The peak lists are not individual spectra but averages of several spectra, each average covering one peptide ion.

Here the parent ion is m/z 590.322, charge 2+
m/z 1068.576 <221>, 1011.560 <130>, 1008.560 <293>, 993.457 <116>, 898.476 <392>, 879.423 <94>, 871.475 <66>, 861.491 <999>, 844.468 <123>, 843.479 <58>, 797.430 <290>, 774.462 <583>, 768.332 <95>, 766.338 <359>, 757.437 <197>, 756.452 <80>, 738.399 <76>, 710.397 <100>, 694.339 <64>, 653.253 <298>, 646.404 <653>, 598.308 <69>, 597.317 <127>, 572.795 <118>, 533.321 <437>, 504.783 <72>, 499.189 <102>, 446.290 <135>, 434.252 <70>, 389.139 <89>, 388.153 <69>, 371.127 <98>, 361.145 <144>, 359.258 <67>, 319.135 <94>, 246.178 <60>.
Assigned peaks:
  246.178 y2
  319.135 b3
  359.258 y3
  388.153 b4-18
  389.139 b4-17
  446.290 y4
  504.783 y9^2
  533.321 y5
  646.404 y6
  756.452 y7-18
  757.437 y7-17
  774.462 y7
  843.479 y8-18
  844.468 y8-17
  861.491 y8
  1008.560 y9
Candidate: GNFSQLSSLVK
Confidence: 99%
Runners-up: none in contention
Modifications: none; Calculated monoisotopic mass: 1178.6295 Da; Intensity explained: 57%; Backbone bonds with an ion: 8 of 10

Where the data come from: Sample origin: Zea mays. Method used for fragmentation: CID.